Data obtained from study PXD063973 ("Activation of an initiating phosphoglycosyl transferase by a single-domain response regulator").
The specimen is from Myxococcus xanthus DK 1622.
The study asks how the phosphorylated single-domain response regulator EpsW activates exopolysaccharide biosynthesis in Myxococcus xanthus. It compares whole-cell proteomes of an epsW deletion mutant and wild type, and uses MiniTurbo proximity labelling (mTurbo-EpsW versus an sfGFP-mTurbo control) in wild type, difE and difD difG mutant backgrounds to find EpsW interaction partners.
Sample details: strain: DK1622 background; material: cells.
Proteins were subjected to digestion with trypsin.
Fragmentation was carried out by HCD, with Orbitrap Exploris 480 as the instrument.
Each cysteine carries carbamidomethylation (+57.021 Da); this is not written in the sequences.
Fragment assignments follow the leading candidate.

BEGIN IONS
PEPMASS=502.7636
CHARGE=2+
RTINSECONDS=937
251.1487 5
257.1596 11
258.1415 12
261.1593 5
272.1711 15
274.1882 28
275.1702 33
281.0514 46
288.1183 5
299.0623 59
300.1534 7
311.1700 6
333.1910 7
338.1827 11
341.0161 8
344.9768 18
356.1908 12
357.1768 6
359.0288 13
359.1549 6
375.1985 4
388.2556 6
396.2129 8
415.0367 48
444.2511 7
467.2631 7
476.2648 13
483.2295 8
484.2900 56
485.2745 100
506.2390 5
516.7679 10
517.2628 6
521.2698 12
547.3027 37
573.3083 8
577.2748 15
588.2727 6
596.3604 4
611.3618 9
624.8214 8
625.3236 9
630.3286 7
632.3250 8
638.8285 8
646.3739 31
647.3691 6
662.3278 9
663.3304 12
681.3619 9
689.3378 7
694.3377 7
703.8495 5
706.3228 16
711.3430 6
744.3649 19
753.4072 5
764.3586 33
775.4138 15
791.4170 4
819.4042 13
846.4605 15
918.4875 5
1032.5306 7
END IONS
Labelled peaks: 476.2648 = y4, 547.3027 = y5, 646.3739 = y6, 775.4138 = y7, 846.4605 = y8, 359.1549 = b4
Interpretation: ASAEVAMVAR
Assignment confidence: fairly high
Runners-up: none
Modified residues: none | Calculated mass: 1003.5121 Da | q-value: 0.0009 | Taxon: Myxococcus xanthus | Measured neutral mass: 1003.513 Da | Residues the ladder does not order: A1-S2, M7-R10